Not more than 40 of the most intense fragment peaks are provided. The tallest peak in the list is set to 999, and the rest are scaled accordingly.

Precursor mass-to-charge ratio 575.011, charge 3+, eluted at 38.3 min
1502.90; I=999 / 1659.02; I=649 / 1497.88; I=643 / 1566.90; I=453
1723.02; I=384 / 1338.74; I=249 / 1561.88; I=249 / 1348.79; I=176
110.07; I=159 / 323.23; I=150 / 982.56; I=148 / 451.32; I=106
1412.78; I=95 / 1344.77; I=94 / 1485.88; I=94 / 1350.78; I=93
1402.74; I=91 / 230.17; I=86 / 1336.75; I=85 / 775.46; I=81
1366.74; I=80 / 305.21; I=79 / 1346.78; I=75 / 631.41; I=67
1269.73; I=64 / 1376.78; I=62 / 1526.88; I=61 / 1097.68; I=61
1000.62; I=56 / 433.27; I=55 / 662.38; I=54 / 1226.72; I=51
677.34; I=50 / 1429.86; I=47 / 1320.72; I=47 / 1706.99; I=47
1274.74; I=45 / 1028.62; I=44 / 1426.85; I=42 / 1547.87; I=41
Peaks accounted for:
m/z 451.32: y1 +K[TMTpro]
m/z 433.27: b1 +[TMTpro]-Q
m/z 662.38: b3 +QT
m/z 775.46: b4 +L
m/z 1028.62: b6 +PR
m/z 631.41: y3-CH4SO
m/z 1000.62: a6
m/z 1723.02: precursor
m/z 305.21: tag ion
Assignment: [TMTpro]-QQTLPRPM[Oxidation]K[TMTpro]
Assignment confidence: 90%
Chemical formula: C63[13C]14H133N17[15N]4O20S
Calculated monoisotopic mass: 1722.0108 Da
Matched intensity: 15%
Bond coverage: 5 of 8
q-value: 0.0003
Protein match: Protein bassoon (Bsn, O88778)
Neutral mass: 1722.011 Da
Order not shown by the fragments: Q2-T3, P5-R6, P7-M8

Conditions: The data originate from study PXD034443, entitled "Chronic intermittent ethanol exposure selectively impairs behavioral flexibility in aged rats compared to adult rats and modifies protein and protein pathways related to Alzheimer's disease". Source species: Rattus norvegicus. Sample conditions: material: hippocampus; time: young adult (8 weeks old at start); tmt mix: ethanol gavage and water gavage rats; fraction: 10. Digestion was done with trypsin. The data come from Q Exactive HF.